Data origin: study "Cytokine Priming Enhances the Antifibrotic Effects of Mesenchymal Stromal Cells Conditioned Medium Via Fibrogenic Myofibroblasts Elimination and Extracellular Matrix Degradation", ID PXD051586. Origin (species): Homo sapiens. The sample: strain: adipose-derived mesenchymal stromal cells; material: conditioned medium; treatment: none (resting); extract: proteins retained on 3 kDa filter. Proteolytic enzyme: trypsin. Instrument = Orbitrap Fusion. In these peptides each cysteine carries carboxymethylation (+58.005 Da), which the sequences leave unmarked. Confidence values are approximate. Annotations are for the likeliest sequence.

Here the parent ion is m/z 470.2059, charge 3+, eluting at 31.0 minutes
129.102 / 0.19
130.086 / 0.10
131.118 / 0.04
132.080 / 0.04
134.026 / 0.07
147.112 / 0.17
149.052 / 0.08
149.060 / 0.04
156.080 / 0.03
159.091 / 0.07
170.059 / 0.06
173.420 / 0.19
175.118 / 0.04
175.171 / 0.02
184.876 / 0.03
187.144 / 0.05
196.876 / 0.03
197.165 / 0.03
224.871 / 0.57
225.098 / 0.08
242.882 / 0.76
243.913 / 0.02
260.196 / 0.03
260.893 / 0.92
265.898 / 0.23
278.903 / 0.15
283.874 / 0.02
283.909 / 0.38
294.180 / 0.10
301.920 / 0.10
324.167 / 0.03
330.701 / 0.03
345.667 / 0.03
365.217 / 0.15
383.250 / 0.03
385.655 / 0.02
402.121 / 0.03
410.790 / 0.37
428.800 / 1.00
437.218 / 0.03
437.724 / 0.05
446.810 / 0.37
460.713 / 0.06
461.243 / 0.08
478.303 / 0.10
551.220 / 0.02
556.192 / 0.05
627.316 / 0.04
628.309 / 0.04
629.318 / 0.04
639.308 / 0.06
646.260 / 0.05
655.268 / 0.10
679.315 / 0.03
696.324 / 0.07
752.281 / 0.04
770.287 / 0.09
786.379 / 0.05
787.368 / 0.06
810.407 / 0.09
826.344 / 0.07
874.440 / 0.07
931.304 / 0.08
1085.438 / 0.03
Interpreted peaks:
ion	m/z
y(1)	147.112
y(2)	294.180
y(3)	365.217
y(4)	478.303
y(5)	639.308
y(9)	1085.438
b(3)	324.167
b(6)	655.268
b(7)	770.287
b(7)²⁺	385.655
b(8)	931.304
y(1)-H2O	129.102
y(1)-NH3	130.086
y(11)-H2O²⁺	646.260
b(7)-H2O	752.281
Likeliest peptide: VSHSEDDCLAFK
Assignment confidence: 0.90
Monoisotopic mass: 1407.5976 Da; Error: -1.3 ppm; Share of listed intensity explained: 16%; Bond coverage: 7 of 11; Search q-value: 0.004; Order not shown by the fragments: V1-H3, S4-D6